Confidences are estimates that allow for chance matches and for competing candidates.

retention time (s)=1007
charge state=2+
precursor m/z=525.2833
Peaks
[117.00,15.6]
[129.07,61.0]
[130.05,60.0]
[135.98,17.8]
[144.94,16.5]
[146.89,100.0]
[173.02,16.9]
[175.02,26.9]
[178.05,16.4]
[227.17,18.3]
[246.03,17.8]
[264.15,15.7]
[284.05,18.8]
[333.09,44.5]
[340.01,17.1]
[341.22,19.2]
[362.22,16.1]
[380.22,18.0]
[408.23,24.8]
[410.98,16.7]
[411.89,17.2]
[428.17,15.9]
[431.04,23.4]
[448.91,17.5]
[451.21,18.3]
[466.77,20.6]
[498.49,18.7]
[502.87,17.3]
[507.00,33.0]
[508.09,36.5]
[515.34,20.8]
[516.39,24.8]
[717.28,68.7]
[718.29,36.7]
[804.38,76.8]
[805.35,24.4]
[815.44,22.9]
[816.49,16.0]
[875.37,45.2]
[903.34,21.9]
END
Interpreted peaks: 146.89 (y1) | 246.03 (y2) | 333.09 (y3) | 144.94 (b1) | 515.34 (b4) | 717.28 (b6) | 804.38 (b7) | 903.34 (b8) | 129.07 (y1-H2O) | 431.04 (y4-NH3) | 284.05 (b2-NH3) | 117.00 (a1) | 516.39 (parent-H2O 2+) | 718.29 (b6 isotope) | 805.35 (b7 isotope)
Peptide matches: {"(+57.02)-SRLTSDSVK": 0.45, "SRLTSD(+57.02)SVK": 0.10}

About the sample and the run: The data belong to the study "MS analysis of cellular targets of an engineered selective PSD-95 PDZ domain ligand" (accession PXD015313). The material is from Rattus norvegicus. The study engineers a paralog-selective ligand for the PDZ domains of PSD-95 by fusing a phage-display-selected fibronectin domain (Xph20) to a PDZ-binding motif (ETWV). Biotinylated Xph20-ETWV, a naive-scaffold fusion (Xph0-ETWV) and a non-binding control (mScarlet-I) were used as baits in pull-downs from rat brain lysate, in triplicate, and bound proteins were identified by LC-MS/MS. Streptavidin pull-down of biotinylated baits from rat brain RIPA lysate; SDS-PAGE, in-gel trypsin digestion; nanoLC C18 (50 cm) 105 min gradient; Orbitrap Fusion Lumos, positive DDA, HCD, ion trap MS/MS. Sample conditions: strain: Sprague-Dawley; material: brain lysate pull-down; extract: streptavidin pull-down, in-gel tryptic digest. Cleaved with trypsin. Fragment spectra were generated by HCD and measured on Orbitrap Fusion Lumos. Fragment masses are of low resolution, good to about 0.5 m/z.